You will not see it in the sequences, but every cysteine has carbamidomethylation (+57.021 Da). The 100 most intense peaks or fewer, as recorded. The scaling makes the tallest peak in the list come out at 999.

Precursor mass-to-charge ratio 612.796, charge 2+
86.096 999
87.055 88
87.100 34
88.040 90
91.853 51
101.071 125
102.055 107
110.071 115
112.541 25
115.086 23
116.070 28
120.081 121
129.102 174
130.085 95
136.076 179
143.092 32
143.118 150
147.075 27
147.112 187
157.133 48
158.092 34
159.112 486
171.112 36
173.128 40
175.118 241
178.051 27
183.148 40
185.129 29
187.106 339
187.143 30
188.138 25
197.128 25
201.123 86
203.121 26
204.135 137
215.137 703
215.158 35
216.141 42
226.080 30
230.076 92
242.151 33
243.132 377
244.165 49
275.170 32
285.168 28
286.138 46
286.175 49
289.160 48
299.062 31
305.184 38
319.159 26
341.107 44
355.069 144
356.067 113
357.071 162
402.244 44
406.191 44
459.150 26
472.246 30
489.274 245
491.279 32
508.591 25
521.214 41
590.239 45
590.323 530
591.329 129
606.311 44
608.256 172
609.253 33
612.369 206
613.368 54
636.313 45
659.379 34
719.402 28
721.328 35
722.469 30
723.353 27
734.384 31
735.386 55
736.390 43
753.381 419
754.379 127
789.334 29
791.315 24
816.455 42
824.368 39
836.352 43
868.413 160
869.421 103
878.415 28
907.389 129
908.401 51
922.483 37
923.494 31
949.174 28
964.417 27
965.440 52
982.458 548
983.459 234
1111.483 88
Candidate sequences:
1) LENDYTSLNR: near certain
Modified residues: none
Elemental formula: C51H81N15O20
Theoretical neutral mass: 1223.5782 Da
Matched intensity: 54%
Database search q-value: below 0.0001
Protein match: Probable GTPase-activating protein GYL1 (GYL1, Q04322)
Protein positions: 590-599
Matched peaks:
86.096 immonium L/I
87.055 immonium N
87.100 immonium L/I M+1
88.040 immonium D
102.055 immonium E
136.076 immonium Y
158.092 y1-NH3
173.128 internal-SL-CO
175.118 y1
201.123 internal-SL
215.137 a2
216.141 a2 M+1
230.076 internal-ND
243.132 b2
289.160 y2
402.244 y3
472.246 y4-NH3
489.274 y4
590.323 y5
591.329 y5 M+1
753.381 y6
754.379 y6 M+1
868.413 y7
869.421 y7 M+1
982.458 y8
983.459 y8 M+1

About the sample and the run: Sample origin: Saccharomyces cerevisiae. Conditions of this sample: strain: S288c (ATCC 204508); material: tryptic digest of whole cells with spiked-in protein digests; spike-in mixture: sample 1. The peptides result from digestion with trypsin. MS/MS on Q Exactive, fragmentation by HCD.